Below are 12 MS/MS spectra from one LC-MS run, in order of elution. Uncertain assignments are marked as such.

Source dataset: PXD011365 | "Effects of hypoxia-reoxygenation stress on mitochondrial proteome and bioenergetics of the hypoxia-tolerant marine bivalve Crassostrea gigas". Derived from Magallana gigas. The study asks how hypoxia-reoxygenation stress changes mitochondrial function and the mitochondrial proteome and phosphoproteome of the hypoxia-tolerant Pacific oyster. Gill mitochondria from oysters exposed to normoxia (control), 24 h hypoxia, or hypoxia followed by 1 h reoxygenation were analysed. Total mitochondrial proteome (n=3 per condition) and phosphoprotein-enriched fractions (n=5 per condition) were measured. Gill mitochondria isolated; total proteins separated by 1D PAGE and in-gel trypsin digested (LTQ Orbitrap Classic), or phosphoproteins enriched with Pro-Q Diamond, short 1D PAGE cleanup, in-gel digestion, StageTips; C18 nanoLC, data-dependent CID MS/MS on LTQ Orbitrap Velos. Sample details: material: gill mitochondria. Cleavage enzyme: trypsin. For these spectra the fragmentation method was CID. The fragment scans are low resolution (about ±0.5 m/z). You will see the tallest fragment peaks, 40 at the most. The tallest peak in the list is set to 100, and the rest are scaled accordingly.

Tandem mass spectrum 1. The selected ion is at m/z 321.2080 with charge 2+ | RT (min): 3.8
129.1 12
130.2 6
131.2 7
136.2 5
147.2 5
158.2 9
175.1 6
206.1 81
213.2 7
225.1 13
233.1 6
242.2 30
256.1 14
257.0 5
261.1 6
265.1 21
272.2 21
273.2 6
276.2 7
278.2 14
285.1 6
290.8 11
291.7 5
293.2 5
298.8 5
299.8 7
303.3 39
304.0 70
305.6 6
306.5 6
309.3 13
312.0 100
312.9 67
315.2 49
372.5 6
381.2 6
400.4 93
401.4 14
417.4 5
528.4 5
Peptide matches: not identified

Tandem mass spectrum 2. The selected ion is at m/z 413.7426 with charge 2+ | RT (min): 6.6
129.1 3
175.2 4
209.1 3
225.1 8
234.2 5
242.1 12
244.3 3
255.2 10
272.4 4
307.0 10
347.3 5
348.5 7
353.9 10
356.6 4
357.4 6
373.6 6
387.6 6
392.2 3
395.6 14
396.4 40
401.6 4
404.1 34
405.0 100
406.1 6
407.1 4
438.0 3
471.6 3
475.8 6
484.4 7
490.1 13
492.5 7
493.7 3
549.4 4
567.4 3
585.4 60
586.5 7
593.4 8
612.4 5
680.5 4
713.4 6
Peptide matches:
1. LQTHLSK - 95%
Peak labels:
  234.2 y2 +SK
  347.3 y3 +L
  484.4 y4 +H
  585.4 y5 +T
  713.4 y6 +Q
  242.1 b2 +LQ
  593.4 b5 +THL
  680.5 b6 +S
  129.1 y1-H2O
  567.4 y5-H2O
  225.1 b2-NH3
  405.0 precursor-H2O^2
  586.5 y5 M+1

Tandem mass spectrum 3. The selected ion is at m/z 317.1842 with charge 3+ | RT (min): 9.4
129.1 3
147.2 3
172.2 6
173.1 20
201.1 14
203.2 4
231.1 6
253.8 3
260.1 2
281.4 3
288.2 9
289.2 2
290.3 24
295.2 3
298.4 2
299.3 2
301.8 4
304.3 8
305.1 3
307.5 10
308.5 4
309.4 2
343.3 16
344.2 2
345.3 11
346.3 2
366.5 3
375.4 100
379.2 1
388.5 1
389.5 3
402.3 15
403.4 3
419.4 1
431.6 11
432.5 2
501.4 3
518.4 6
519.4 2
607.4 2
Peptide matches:
1. SLDKYPVK - 75%
Peak labels:
  147.2 y1 +K
  343.3 y3 +PV
  172.2 y3^2
  253.8 y4^2 +Y
  375.4 y6^2 +DK
  431.6 y7^2 +L
  201.1 b2 +SL
  607.4 b5 +DKY
  304.3 b5^2
  402.3 b7^2 +PV
  129.1 y1-H2O
  173.1 a2
  288.2 a3

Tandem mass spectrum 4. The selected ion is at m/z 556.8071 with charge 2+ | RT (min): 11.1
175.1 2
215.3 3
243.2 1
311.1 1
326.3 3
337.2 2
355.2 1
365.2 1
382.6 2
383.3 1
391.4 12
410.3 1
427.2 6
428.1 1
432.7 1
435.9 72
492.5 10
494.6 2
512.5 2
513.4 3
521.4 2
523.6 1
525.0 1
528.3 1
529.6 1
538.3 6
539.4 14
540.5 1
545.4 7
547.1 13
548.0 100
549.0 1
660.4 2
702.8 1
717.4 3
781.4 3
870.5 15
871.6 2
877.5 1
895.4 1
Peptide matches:
1. EIPIDRGNKA - 95%
Peak labels:
  545.4 y5
  870.5 y8 +PID
  435.9 y8^2
  492.5 y9^2 +I
  781.4 b7
  391.4 b7^2
  512.5 b9^2 +NK
  215.3 a2
  548.0 precursor-H2O^2
  871.6 y8 M+1

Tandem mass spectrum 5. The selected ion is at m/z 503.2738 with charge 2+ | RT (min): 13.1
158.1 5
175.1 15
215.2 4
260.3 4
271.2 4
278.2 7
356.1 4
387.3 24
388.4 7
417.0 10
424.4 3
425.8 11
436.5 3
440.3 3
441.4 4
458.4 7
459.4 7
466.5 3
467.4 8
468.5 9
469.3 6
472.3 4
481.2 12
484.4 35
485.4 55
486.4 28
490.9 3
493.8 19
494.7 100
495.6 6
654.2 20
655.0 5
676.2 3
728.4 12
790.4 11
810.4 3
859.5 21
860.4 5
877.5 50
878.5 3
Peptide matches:
1. KSNGDLLMK - 80%
Peak labels:
  278.2 y2 +MK
  790.4 y7
  877.5 y8 +S
  728.4 b7
  859.5 b8 +M
  260.3 y2-H2O
  494.7 precursor-H2O^2
  878.5 y8 M+1

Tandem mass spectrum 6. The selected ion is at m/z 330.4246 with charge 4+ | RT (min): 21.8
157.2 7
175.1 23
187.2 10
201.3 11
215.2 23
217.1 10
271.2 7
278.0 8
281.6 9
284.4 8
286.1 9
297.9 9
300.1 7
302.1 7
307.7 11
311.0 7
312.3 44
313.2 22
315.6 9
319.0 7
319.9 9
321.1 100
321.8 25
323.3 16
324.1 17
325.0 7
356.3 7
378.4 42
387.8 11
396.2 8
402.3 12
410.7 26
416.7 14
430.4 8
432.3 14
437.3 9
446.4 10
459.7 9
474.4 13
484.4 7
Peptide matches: unknown

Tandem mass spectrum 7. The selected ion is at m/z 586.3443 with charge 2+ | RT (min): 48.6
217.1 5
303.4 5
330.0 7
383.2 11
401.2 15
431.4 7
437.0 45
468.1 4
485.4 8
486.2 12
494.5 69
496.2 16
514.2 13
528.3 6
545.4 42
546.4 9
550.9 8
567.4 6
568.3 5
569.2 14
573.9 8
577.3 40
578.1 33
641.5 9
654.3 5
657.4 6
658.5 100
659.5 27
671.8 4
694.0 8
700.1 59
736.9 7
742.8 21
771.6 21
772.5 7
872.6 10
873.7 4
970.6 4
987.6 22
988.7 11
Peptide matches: none found

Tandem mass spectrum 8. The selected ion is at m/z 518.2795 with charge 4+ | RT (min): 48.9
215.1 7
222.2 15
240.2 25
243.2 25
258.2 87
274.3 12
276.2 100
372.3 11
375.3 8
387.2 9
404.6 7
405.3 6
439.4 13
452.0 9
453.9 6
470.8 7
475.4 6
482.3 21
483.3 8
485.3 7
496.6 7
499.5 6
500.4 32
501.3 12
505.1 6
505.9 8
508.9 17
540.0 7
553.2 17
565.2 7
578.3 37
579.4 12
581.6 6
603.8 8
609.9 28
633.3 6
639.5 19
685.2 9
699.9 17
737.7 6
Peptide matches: unidentified

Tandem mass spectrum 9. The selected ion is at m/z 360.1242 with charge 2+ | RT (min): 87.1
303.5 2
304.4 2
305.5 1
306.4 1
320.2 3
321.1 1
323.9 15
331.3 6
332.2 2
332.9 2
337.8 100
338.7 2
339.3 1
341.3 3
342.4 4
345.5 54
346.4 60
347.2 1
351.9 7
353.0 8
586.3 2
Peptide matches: no confident match

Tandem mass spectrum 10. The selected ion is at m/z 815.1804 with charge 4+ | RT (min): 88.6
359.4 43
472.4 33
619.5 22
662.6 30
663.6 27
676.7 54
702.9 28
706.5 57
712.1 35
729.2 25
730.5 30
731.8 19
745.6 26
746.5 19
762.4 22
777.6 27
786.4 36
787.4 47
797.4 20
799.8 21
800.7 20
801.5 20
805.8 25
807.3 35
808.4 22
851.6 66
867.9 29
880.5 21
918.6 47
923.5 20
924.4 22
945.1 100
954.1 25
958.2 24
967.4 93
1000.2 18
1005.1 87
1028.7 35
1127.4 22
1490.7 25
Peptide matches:
1. FLTSMWMSFVLFMITAYIANLASFLIAR - 90%
Peak labels:
  359.4 y3 +IAR
  472.4 y4 +L
  619.5 y5 +F
  706.5 y6 +S
  777.6 y7 +A
  676.7 y12^2
  712.1 y13^2 +A
  762.4 y14^2 +T
  958.2 y17^2 +FMI
  867.9 b14^2
  918.6 b15^2 +T
  954.1 b16^2 +A
  1127.4 b19^2 +YIA
  945.1 b16-H2O^2

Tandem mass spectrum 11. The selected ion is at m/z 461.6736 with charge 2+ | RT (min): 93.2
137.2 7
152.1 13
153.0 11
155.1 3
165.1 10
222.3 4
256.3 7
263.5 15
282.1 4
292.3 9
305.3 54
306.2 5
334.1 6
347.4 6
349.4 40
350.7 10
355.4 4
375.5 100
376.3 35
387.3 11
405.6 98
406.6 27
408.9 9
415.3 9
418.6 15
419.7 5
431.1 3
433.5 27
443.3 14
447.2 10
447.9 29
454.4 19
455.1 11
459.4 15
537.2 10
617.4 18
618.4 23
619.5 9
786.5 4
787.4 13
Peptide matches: unassigned

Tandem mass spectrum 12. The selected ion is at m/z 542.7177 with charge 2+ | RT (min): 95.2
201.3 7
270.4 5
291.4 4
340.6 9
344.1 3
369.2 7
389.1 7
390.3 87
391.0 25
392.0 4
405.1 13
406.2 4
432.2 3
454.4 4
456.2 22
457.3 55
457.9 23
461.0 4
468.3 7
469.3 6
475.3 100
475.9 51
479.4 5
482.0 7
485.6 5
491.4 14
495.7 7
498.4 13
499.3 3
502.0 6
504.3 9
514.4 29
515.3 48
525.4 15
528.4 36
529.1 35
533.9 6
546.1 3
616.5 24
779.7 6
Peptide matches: unknown